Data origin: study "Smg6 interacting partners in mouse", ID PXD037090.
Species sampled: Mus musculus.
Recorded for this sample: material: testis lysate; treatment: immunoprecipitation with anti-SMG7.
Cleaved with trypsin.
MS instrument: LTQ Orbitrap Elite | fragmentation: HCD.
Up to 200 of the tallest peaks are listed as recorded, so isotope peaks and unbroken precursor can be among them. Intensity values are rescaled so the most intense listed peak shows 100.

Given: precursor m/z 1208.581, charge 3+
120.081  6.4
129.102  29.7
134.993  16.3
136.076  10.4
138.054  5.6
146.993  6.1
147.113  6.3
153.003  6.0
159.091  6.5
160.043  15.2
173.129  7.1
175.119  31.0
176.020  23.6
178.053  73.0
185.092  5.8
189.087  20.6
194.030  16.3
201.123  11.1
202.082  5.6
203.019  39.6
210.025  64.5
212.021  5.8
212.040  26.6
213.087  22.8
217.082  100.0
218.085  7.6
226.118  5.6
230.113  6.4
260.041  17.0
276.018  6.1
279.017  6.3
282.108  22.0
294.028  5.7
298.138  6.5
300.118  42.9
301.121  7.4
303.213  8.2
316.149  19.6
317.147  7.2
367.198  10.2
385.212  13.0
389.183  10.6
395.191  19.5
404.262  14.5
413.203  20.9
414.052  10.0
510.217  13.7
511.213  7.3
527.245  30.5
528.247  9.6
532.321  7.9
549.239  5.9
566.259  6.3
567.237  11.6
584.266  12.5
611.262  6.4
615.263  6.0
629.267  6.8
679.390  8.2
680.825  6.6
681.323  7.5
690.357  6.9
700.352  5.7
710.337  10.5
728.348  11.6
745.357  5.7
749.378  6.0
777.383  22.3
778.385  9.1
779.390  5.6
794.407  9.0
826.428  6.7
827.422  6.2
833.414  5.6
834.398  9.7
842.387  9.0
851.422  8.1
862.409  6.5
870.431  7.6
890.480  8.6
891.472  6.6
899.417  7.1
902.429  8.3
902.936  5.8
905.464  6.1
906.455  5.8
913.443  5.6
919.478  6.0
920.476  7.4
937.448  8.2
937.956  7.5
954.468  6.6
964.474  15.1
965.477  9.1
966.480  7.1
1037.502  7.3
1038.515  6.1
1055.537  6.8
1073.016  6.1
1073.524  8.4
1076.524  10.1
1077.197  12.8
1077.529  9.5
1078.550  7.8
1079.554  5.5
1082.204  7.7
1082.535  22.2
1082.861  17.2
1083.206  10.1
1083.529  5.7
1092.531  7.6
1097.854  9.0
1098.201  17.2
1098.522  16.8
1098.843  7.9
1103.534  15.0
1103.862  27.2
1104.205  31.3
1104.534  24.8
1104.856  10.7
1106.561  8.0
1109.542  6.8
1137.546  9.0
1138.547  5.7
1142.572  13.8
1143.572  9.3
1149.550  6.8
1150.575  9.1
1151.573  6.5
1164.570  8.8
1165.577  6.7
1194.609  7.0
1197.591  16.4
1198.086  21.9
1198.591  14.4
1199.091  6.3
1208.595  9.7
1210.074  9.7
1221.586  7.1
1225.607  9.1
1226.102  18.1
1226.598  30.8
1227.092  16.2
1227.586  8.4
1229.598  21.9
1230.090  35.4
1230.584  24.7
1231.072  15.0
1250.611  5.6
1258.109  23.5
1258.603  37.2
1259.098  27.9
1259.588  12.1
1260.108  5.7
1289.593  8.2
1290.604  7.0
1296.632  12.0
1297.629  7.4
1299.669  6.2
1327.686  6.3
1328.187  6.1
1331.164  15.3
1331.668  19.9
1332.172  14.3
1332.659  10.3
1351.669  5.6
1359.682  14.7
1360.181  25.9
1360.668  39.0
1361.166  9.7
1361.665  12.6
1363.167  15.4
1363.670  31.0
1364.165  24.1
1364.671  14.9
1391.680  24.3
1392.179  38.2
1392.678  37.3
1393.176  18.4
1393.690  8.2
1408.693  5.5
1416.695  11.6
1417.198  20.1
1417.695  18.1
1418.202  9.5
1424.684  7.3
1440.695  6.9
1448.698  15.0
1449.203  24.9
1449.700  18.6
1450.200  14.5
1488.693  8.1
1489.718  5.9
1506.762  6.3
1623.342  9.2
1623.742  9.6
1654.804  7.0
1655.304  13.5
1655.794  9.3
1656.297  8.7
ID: SEVPDSLNGPLGPSEASIASNLQAM(+15.99)STQM(+15.99)FQTKR 99%
Elemental formula: C151H247N43O56S2
Calculated monoisotopic mass: 3622.7243 Da
Explained intensity: 56%
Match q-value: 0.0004
Species: Mus musculus
Order not fixed by the main ion series: S1-E2, D5-S6, P10-L11, P13-S14, S17-I18, A19-L22
Fragment ions: 120.08 [immonium F], 175.12 [y1], 189.09 [a2], 217.08 [b2], 218.09 [b2 iso1], 282.11 [int(PDS-H2O)], 298.14 [b3-H2O], 300.12 [int(PDS)], 301.12 [int(PDS) iso1], 303.21 [y2], 316.15 [b3], 317.15 [int(STQ)], 395.19 [b4-H2O], 404.26 [y3], 413.20 [b4], 510.22 [b5-H2O], 527.25 [int(PDSLN)], 528.25 [int(PDSLN) iso1], 532.32 [y4], 584.27 [int(PDSLNG)], 615.26 [b6], 679.39 [y5], 680.83 [y11^2], 681.32 [y11^2 iso1], 700.35 [a7], 710.34 [b7-H2O], 728.35 [b7], 826.43 [y6], 842.39 [b8], 890.48 [y7-CH4SO], 899.42 [b9], 937.45 [y16^2], 937.96 [y16^2 iso1], 954.47 [y7], 1037.50 [y18^2], 1055.54 [y8], 1073.02 [y19^2], 1073.52 [y19^2 iso1], 1092.53 [b11-NH3], 1103.53 [y31^3], 1103.86 [y31^3 iso1], 1104.21 [y31^3 iso2], 1104.53 [y31^3 iso3], 1109.54 [b11], 1137.55 [y20^2], 1142.57 [y9], 1143.57 [y9 iso1], 1149.55 [b12-NH3], 1197.59 [y22-CH4SO^2], 1198.09 [y22-CH4SO^2 iso1], 1198.59 [y22-CH4SO^2 iso2], 1199.09 [y22-CH4SO^2 iso3], 1225.61 [y10-CH4SO], 1226.10 [y23-CH4SO^2], 1226.60 [y23-CH4SO^2 iso1], 1227.09 [y23-CH4SO^2 iso2], 1227.59 [y23-CH4SO^2 iso3], 1229.60 [y22^2], 1230.09 [y22^2 iso1], 1230.58 [y22^2 iso2], 1258.11 [y23^2], 1258.60 [y23^2 iso1], 1259.10 [y23^2 iso2], 1289.59 [y10], 1290.60 [y10 iso1], 1296.63 [y11-CH4SO], 1297.63 [y11-CH4SO iso1], 1331.16 [y25-CH4SO^2], 1331.67 [y25-CH4SO^2 iso1], 1332.17 [y25-CH4SO^2 iso2], 1359.68 [y26-CH4SO^2], 1360.18 [y26-CH4SO^2 iso1], 1363.17 [y25^2], 1363.67 [y25^2 iso1], 1364.17 [y25^2 iso2], 1364.67 [y25^2 iso3], 1391.68 [y26^2], 1392.18 [y26^2 iso1], 1392.68 [y26^2 iso2], 1393.18 [y26^2 iso3], 1416.70 [y27-CH4SO^2], 1417.20 [y27-CH4SO^2 iso1], 1417.70 [y27-CH4SO^2 iso2], 1418.20 [y27-CH4SO^2 iso3], 1448.70 [y27^2], 1449.20 [y27^2 iso1], 1449.70 [y27^2 iso2], 1450.20 [y27^2 iso3], 1488.69 [y12], 1654.80 [y31^2], 1655.30 [y31^2 iso1], 1655.79 [y31^2 iso2], 1656.30 [y31^2 iso3]